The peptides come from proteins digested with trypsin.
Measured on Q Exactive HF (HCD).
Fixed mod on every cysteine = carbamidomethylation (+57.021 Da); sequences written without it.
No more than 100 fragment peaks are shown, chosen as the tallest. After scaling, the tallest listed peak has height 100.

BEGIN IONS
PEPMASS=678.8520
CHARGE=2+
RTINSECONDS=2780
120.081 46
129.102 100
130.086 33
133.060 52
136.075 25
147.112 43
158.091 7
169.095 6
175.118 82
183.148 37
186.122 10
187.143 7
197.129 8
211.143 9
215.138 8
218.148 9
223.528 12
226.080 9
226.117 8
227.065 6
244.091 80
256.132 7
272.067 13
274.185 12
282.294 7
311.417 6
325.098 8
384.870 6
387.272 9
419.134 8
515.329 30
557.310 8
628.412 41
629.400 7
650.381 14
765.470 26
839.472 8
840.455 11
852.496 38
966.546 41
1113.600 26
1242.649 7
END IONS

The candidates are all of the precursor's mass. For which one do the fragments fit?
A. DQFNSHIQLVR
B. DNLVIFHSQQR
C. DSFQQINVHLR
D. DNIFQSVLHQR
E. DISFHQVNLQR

DQFNSHIQLVR (A).

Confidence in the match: near certain
Interpreted peaks: 120.08 imm(F), 158.09 y1-NH3+, 175.12 y1+, 226.08 b2-H2O+, 227.07 b2-NH3+, 244.09 b2+, 274.19 y2+, 387.27 y3+, 515.33 y4+, 557.31 y9++, 628.41 y5+, 765.47 y6+, 852.50 y7+, 966.55 y8+, 1113.60 y9+